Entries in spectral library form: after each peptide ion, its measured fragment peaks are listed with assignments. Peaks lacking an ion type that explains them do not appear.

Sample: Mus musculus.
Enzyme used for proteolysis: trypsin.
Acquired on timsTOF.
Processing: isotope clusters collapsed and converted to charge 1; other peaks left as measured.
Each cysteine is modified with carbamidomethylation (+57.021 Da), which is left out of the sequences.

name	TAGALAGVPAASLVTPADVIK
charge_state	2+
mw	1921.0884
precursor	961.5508
| mz | rel_int % | Ion |
| --- | --- | --- |
| 169.097 | 3 | int. PA |
| 197.129 | 4 | int. VP |
| 200.102 | 4 | int. AGA |
| 201.124 | 4 | int. SL |
| 228.134 | 2 | int. AGV |
| 230.113 | 6 | b3 |
| 240.134 | 4 | int. PAA |
| 242.149 | 5 | int. GAL |
| 273.155 | 3 | a4 |
| 283.140 | 5 | b4-H2O |
| 284.122 | 3 | int. PAD |
| 301.151 | 10 | b4 |
| 313.187 | 8 | int. AGAL |
| 325.187 | 2 | int. AGVP |
| 327.167 | 4 | int. PAAS |
| 369.211 | 4 | int. VTPA |
| 383.191 | 3 | int. PADV |
| 396.224 | 8 | b5-H2O |
| 414.235 | 6 | b5 |
| 440.251 | 5 | int. PAASL |
| 467.261 | 9 | b6-H2O |
| 496.276 | 4 | int. PADVI |
| 524.285 | 18 | b7-H2O |
| 539.318 | 9 | int. PAASLV |
| 542.292 | 8 | b7 |
| 623.353 | 10 | b8-H2O |
| 642.382 | 22 | y6 |
| 743.429 | 13 | y7 |
| 842.505 | 4 | y8 |
| 1042.619 | 4 | y10 |
| 1113.656 | 4 | y11 |
| 1263.743 | 3 | y13-H2O |
| 1281.742 | 100 | y13 |
| 1380.806 | 3 | y14 |
| 1437.829 | 14 | y15 |
| 1508.875 | 8 | y16 |
Conf.: 99%

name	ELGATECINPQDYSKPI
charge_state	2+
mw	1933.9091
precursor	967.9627
| mz | rel_int % | Ion |
| --- | --- | --- |
| 133.043 | 7 | immonium C(cam) |
| 136.076 | 24 | immonium Y |
| 212.103 | 14 | int. NP |
| 213.087 | 9 | int. TE-H2O |
| 215.139 | 28 | a2 |
| 216.134 | 21 | int. SK |
| 225.123 | 22 | b2-H2O |
| 226.119 | 14 | int. PQ |
| 228.134 | 8 | int. IN |
| 229.155 | 100 | y2 |
| 230.114 | 9 | int. GAT |
| 231.096 | 7 | int. TE |
| 243.133 | 14 | b2 |
| 282.144 | 15 | b3-H2O |
| 300.155 | 19 | b3 |
| 325.186 | 14 | int. INP |
| 341.145 | 25 | int. PQD |
| 353.182 | 9 | b4-H2O |
| 357.250 | 14 | y3 |
| 388.164 | 7 | int. CIN |
| 391.128 | 7 | int. TEC |
| 444.282 | 7 | y4 |
| 454.229 | 21 | b5-H2O |
| 504.208 | 13 | int. PQDY |
| 583.270 | 12 | b6-H2O |
| 591.240 | 13 | int. PQDYS |
| 607.346 | 11 | y5 |
| 719.337 | 65 | int. PQDYSK |
| 722.376 | 21 | y6 |
| 743.300 | 8 | b7-H2O |
| 947.483 | 69 | y8 |
| 1061.529 | 36 | y9 |
| 1174.616 | 13 | y10 |
| 1334.641 | 22 | y11 |
| 1463.680 | 23 | y12 |
| 1564.735 | 22 | y13 |
Conf.: 99%